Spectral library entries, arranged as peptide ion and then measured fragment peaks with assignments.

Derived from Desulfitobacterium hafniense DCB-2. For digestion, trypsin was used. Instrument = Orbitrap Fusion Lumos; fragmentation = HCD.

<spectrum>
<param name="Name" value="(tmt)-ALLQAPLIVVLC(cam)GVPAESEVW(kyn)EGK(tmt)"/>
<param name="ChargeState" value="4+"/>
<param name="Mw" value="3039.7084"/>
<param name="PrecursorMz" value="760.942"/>
<mzs>100.232 100.571 103.374 106.381 113.671 116.992 123.328 131.579 136.857 141.103 141.791 146.061 169.098 170.352 174.056 178.249 178.256 180.725 183.151 185.166 192.166 199.072 211.146 217.084 218.061 230.172 233.200 246.199 248.592 254.435 274.124 289.135 296.127 298.142 317.130 324.231 325.548 328.223 331.146 354.255 363.742 370.435 376.279 385.175 402.221 412.269 414.295 430.216 433.301 468.812 496.208 508.893 511.356 514.218 525.354 527.380 544.409 562.345 574.889 585.294 613.287 655.440 682.856 726.477 735.393 752.420 803.363 851.490 936.615 980.535 1049.701 1067.562 1148.766 1186.646 1196.608 1247.839 1267.650 1364.700 1398.658</mzs>
<intensities>2 3 2 3 2 2 3 3 3 11 3 6 19 3 7 32 37 4 15 3 4 4 19 5 6 17 4 4 5 3 5 8 4 27 10 10 4 14 9 4 19 4 7 7 9 32 9 6 55 19 6 5 5 14 22 21 4 48 9 5 8 36 7 100 10 45 5 23 76 7 32 12 17 4 14 7 7 29 4</intensities>
<annotation>"" "" "" "" "" "" "" "" "" "int AP-CO" "" "" "int AP" "" "" "" "" "" "int PL-CO" "" "" "int ES-H2O" "int PL" "int ES" "int C(cam)G" "tag ion" "" "" "" "" "int LC(cam)" "" "" "int PAE" "int C(cam)GV" "int PLI" "" "" "int LC(cam)G" "" "" "" "y1" "int PAES" "" "" "b2" "int VLC(cam)G" "y2" "" "" "" "" "int PAESE" "" "b3" "" "y3" "" "" "int PAESEV" "b4" "y10++" "b5" "y4-NH3" "y4" "" "y5" "b7" "y6" "b8" "y7" "b9" "" "y8" "b10" "y9" "y10" ""</annotation>
</spectrum>
ID confidence: good